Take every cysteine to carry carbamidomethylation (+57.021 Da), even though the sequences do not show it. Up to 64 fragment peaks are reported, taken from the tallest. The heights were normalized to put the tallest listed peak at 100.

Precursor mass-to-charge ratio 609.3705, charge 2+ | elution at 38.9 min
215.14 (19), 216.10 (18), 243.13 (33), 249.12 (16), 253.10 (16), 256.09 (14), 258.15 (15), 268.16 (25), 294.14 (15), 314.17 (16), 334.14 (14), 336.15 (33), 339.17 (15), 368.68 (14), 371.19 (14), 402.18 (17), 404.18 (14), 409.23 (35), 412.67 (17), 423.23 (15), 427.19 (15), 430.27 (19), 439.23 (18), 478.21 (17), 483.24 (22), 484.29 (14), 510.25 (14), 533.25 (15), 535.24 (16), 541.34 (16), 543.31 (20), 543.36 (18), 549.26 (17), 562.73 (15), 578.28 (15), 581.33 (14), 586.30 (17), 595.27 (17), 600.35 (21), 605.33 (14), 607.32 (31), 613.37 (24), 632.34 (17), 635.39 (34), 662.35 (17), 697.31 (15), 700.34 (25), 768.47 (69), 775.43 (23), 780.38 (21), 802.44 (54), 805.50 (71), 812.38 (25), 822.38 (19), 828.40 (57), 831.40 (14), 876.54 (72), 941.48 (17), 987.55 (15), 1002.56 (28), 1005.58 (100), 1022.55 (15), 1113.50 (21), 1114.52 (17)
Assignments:
409.23	y3
635.39	y5
805.50	y7
876.54	y8
1005.58	y9
987.55	y9-H2O
314.17	int LEA
371.19	int LEAG
Candidates:
* VLEAGLLLHPR, 99%
Modifications: none | Intensity explained: 24% | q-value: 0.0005 | Observed mass: 1216.726 Da

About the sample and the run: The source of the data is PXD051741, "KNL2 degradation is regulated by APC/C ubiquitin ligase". This one is from Arabidopsis thaliana. Sample details: extract: IgG bead affinity purification, in-gel tryptic digest. Proteins were subjected to digestion with trypsin. Analysis was carried out on maXis.